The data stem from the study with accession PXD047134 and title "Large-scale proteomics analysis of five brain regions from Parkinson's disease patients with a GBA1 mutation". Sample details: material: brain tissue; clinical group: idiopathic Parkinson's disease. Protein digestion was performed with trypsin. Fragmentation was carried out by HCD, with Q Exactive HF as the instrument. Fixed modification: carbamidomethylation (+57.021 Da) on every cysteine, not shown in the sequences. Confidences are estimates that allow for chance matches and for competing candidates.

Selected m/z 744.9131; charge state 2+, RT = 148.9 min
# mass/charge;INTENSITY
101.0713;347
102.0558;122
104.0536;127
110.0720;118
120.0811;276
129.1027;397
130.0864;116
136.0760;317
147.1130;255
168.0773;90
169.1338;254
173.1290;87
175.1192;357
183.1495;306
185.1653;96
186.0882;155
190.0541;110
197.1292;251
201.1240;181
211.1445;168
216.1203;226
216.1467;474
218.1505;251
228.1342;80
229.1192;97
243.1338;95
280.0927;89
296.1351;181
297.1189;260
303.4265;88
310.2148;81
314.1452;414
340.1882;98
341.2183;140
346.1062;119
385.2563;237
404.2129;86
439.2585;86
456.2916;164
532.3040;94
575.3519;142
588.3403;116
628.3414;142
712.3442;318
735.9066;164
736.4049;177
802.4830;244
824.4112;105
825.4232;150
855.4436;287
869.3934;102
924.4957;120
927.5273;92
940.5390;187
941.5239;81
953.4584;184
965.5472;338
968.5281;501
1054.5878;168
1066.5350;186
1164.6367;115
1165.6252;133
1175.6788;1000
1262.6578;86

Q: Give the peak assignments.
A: y1+ +R (175.1192), y5+ (575.3519), y7+ +NI (802.4830), y8+ +Y (965.5472), y10+ +PI (1175.6788), y10++ (588.3403), b2+ +QG (186.0882), b3+ +Q (314.1452), b2-H2O+ (168.0773), b3-H2O+ (296.1351), b3-NH3+ (297.1189), a1+ (101.0713), precursor-H2O++ (735.9066), precursor-NH3++ (736.4049), immonium Y (136.0760)

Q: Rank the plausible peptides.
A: QGQPIYNISSLLR (0.99)
Another precursor seems to contribute: MDELRPLIPVLEEYKADAK [z=3] - y1+ (147.1130), y2+ (218.1505), y4+ (404.2129), y7+ (824.4112), b7+ (855.4436), y8+ (953.4584), b8+ (968.5281), y11+ (1262.6578)